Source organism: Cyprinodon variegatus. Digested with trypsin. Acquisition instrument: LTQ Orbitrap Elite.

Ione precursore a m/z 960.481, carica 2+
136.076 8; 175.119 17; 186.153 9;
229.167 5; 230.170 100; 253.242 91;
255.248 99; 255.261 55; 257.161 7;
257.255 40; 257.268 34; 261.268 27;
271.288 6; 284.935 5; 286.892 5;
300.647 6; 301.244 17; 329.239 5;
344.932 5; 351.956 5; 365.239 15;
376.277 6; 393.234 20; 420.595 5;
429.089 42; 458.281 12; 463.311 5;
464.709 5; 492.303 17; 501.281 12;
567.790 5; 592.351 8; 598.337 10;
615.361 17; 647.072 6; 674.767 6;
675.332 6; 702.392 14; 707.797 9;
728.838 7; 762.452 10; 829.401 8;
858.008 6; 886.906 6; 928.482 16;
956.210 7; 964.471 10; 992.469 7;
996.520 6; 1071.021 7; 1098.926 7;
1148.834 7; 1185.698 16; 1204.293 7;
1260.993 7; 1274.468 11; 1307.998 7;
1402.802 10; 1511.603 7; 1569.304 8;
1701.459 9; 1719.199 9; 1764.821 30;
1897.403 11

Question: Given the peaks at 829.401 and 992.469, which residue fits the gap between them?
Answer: The residue mass of tyrosine (Y) is 163.063, which matches the gap of 163.068.

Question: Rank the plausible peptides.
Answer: {"[TMT6plex]-VEC[Carbamidomethyl]GPGYPESPPFVR": "almost certain, 99%"}

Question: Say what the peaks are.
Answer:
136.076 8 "imm(Y)"; 175.119 17 "y1+"; 186.153 9 "?";
229.167 5 "?"; 230.170 100 "intact tag"; 253.242 91 "?";
255.248 99 "?"; 255.261 55 "?"; 257.161 7 "y2-NH3+";
257.255 40 "?"; 257.268 34 "?"; 261.268 27 "?";
271.288 6 "?"; 284.935 5 "?"; 286.892 5 "?";
300.647 6 "?"; 301.244 17 "a1+"; 329.239 5 "b1+";
344.932 5 "?"; 351.956 5 "?"; 365.239 15 "?";
376.277 6 "?"; 393.234 20 "?"; 420.595 5 "?";
429.089 42 "?"; 458.281 12 "b2+"; 463.311 5 "?";
464.709 5 "?"; 492.303 17 "?"; 501.281 12 "y4-NH3+";
567.790 5 "?"; 592.351 8 "?"; 598.337 10 "y5-NH3+";
615.361 17 "y5+"; 647.072 6 "?"; 674.767 6 "?";
675.332 6 "b4+"; 702.392 14 "y6+"; 707.797 9 "?";
728.838 7 "?"; 762.452 10 "?"; 829.401 8 "b6+";
858.008 6 "?"; 886.906 6 "?"; 928.482 16 "y8+";
956.210 7 "?"; 964.471 10 "a7+"; 992.469 7 "b7+";
996.520 6 "?"; 1071.021 7 "?"; 1098.926 7 "?";
1148.834 7 "?"; 1185.698 16 "?"; 1204.293 7 "?";
1260.993 7 "?"; 1274.468 11 "?"; 1307.998 7 "?";
1402.802 10 "?"; 1511.603 7 "?"; 1569.304 8 "?";
1701.459 9 "?"; 1719.199 9 "?"; 1764.821 30 "?";
1897.403 11 "?"

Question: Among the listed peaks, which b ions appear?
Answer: b1, b2, b4, b6 and b7.

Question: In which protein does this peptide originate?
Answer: Ubiquitin-conjugating enzyme E2 variant 1 (A0A3Q2EGI5), residues 69 to 83.

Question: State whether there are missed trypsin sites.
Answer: Zero.